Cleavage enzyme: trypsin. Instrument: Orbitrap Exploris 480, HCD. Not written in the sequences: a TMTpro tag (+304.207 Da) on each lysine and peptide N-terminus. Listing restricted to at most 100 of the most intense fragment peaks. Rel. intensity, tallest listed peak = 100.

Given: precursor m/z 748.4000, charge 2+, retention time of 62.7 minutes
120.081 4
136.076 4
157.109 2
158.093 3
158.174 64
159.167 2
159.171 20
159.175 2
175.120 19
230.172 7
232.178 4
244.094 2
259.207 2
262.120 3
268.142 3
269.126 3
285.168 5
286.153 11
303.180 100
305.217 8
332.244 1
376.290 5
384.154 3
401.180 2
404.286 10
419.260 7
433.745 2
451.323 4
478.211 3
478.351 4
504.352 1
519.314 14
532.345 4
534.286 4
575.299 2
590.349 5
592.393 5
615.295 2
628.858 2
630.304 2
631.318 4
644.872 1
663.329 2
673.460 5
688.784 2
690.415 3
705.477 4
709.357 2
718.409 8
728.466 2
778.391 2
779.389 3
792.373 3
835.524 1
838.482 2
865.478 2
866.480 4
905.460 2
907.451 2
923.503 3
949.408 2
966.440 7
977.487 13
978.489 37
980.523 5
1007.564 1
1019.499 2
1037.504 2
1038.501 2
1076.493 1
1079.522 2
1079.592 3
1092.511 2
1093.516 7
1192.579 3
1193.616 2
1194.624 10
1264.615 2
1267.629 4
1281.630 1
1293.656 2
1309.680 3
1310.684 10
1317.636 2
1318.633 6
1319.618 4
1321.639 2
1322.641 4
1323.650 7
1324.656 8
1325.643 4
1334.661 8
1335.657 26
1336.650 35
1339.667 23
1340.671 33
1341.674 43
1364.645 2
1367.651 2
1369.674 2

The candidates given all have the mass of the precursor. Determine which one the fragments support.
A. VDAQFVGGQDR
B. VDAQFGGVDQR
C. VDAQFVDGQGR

B, which is VDAQFGGVDQR. Matches among the b and y ions: 10 for A, 12 for B and 10 for C.

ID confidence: 99%
Matched peaks:
120.08 → imm(F)
157.11 → y1-H2O
158.09 → y1-NH3
175.12 → y1
262.12 → int. FGG
285.17 → y2-H2O
286.15 → y2-NH3
303.18 → y2
305.22 → whole tag
376.29 → a1
401.18 → y3-NH3
404.29 → b1
519.31 → b2
590.35 → b3
631.32 → y6
690.42 → a4
718.41 → b4
778.39 → y7
865.48 → b5
977.49 → y9
1092.51 → y10
1193.62 → b9